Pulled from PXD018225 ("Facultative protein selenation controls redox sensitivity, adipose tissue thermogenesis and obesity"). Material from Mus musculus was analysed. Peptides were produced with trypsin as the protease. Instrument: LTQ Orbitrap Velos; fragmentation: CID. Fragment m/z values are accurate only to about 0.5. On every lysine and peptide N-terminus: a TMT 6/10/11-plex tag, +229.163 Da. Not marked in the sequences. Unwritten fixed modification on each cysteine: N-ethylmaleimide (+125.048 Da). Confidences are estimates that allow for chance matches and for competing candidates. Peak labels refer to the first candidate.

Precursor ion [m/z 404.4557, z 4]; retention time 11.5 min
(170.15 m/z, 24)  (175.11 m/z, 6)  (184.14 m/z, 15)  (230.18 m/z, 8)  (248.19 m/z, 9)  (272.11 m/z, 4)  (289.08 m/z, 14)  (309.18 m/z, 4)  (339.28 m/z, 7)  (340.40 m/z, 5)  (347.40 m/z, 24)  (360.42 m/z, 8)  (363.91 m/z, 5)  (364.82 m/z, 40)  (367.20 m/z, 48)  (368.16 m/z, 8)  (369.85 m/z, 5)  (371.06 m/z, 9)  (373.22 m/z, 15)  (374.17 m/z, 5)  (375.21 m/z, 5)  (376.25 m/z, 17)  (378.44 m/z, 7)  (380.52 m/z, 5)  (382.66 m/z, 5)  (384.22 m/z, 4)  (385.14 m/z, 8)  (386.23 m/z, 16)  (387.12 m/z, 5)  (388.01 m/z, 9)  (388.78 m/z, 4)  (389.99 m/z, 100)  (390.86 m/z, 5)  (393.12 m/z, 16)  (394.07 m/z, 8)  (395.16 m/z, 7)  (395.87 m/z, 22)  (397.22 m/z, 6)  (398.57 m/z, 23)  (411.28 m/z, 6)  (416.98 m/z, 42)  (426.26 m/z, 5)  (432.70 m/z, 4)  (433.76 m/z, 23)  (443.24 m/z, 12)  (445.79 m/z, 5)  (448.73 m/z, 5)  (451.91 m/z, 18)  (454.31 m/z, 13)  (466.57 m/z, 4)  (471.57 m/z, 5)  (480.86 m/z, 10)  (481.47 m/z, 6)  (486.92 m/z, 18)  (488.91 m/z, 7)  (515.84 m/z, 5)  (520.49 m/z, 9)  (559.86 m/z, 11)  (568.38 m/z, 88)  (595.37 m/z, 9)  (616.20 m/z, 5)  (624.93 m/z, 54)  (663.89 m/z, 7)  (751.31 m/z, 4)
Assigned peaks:
  175.11 y1
  289.08 y2
  426.26 y3
  751.31 y5
  376.25 y5^2+
  454.31 y6^2+
  568.38 y7^2+
  624.93 y8^2+
  416.98 y8^3+
  367.20 b1
  184.14 b1^2+
  432.70 b4^2+
  595.37 b6^2+
  663.89 b7^2+
  339.28 a1
  368.16 b1 isotope
Rank 1: HLCRPCHNR
Match confidence: 99%
PTMs: only the fixed ones
Calculated monoisotopic mass: 1613.7870 Da
Explained intensity: 38%